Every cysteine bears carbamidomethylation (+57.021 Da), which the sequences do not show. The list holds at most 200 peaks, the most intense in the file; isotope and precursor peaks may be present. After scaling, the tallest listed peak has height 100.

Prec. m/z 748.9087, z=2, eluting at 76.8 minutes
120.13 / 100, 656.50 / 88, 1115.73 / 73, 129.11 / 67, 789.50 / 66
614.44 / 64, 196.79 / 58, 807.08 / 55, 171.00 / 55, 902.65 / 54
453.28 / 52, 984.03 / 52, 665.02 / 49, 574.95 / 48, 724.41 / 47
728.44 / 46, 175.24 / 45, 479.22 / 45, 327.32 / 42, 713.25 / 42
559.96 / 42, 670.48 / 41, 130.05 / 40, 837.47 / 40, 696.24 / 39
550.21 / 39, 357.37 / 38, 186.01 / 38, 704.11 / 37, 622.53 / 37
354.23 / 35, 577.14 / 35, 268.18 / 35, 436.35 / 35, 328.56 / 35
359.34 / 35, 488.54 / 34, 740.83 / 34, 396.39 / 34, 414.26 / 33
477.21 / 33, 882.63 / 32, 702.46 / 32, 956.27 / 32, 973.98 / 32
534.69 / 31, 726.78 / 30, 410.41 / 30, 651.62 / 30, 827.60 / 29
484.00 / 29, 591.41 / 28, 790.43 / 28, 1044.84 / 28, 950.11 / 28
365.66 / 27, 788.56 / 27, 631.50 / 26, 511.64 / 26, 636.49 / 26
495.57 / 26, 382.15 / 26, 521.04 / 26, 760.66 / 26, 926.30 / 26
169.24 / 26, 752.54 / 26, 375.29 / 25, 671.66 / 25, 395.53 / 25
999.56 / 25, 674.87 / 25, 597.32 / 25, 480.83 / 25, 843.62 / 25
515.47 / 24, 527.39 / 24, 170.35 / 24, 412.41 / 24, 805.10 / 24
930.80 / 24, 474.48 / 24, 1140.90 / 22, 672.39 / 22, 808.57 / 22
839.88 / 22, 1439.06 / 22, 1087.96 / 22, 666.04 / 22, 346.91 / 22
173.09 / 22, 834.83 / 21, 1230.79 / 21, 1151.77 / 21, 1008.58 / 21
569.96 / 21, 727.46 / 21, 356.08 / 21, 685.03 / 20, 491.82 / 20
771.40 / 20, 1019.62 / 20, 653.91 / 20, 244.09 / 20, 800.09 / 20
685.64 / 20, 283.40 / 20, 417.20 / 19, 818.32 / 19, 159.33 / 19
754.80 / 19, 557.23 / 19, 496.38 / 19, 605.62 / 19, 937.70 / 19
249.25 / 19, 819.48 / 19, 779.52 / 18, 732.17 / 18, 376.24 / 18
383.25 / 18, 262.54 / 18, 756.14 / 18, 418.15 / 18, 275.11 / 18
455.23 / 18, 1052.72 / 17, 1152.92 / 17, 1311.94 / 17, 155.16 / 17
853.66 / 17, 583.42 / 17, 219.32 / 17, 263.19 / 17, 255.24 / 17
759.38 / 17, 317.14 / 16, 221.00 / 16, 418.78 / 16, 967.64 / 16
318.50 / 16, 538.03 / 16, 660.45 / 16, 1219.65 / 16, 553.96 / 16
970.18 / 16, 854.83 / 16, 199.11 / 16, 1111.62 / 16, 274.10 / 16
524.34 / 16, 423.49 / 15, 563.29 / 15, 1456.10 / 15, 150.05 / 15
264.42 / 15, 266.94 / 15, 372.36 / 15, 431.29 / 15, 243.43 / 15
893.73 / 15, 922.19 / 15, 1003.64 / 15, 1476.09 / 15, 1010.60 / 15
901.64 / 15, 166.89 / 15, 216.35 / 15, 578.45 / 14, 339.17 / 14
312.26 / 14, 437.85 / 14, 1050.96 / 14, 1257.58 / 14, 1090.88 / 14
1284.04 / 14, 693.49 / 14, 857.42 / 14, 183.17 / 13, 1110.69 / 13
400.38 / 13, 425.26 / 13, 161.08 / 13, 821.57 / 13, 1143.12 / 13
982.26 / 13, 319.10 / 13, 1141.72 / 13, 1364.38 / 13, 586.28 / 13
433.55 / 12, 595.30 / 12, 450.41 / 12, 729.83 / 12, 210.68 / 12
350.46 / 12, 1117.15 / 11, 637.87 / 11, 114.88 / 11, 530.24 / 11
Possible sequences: {"ANPVAAALDDAIVTR": "99%"}
Modifications: none; Chemical formula: C64H109N19O22; Bond coverage: 8 of 14; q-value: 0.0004; Neutral mass: 1495.803 Da
Annotated peaks: 169.24: b2-NH3, 175.24: y1, 255.24: a3, 375.29: y3, 436.35: b5-NH3, 453.28: b5, 488.54: y4, 524.34: b6, 656.50: y13++ or y6-H2O, 789.50: y7, 790.43: y7 13C, 902.65: y8, 1115.73: y11

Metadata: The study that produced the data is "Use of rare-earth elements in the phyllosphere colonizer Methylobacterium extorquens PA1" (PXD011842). Sample organism: Methylorubrum extorquens PA1. Sample conditions: strain: PA1; material: bacterial cells. Enzyme used for proteolysis: trypsin. Acquisition: HCD on Orbitrap Fusion. Expect fragment mass errors of up to 0.5 m/z.